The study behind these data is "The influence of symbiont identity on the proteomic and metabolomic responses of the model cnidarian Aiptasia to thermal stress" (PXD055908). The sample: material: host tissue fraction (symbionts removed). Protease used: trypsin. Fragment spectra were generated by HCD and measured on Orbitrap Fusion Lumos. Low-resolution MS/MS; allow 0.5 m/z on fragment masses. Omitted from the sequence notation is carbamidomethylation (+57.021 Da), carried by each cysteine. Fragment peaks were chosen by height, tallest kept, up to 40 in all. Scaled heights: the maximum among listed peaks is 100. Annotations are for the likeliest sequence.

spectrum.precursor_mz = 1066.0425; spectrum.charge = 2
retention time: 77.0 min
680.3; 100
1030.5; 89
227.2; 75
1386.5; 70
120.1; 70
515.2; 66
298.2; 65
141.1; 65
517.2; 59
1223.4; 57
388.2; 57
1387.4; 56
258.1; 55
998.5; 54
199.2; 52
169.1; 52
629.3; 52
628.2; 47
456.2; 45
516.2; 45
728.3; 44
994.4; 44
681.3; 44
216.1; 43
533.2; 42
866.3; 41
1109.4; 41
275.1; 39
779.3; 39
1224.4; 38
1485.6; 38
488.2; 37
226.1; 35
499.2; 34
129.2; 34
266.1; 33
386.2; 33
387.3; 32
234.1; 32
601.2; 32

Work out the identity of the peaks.
m/z 120.1: Imm-F
m/z 275.1: y2
m/z 388.2: y3
m/z 515.2: b5-H2O
m/z 517.2: y4
m/z 533.2: b5
m/z 628.2: b6-H2O
m/z 680.3: y5
m/z 681.3: y5 M+1
m/z 728.3: b7-NH3
m/z 779.3: y6
m/z 866.3: y7
m/z 994.4: y8
m/z 1109.4: y9
m/z 1223.4: y10
m/z 1224.4: y10 M+1
m/z 1386.5: y11
m/z 1387.4: y11 M+1
m/z 1485.6: y12

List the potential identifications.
{"LGFNTLVYNDQSVYEIQK": "99%"}

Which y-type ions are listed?
y2, y3, y4, y5, y6, y7, y8, y9, y10, y11 and y12.

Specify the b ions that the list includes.
b5.

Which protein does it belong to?
Caspase-3 (A0A913WTG6), residues 216 to 233; number of other genes with the same peptide: 1.